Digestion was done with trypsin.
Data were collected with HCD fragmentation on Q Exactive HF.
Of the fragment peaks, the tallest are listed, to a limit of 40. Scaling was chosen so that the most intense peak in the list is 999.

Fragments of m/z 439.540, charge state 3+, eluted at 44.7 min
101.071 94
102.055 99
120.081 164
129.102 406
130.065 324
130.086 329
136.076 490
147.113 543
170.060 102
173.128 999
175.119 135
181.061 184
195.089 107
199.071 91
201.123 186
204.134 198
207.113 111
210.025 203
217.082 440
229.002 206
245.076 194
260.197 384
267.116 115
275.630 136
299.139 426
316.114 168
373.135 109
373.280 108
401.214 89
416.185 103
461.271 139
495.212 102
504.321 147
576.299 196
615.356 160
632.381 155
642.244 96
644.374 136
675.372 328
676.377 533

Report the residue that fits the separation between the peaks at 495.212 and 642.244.
The interval measures 147.032 and matches methionine (M) with oxidation, residue mass 147.035.

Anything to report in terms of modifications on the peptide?
Yes, the peptide carries oxidation on M6.

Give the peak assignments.
y1 +K: 147.113
y2 +G: 204.134
y5 +GSI: 461.271
y6 +D: 576.299
y7 +V: 675.372
b2 +GH: 195.089
b5 +GGW: 495.212
b6 +M(ox): 642.244
y1-H2O: 129.102
y1-NH3: 130.086

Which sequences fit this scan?
GHGGWM(ox)VDGSIGK
P(correct): 99%
Apparently also in the isolation window: DEQMILK (2+), giving b2 245.076, y2 260.197, b3 373.135, y3 373.280, y4 504.321, y5 632.381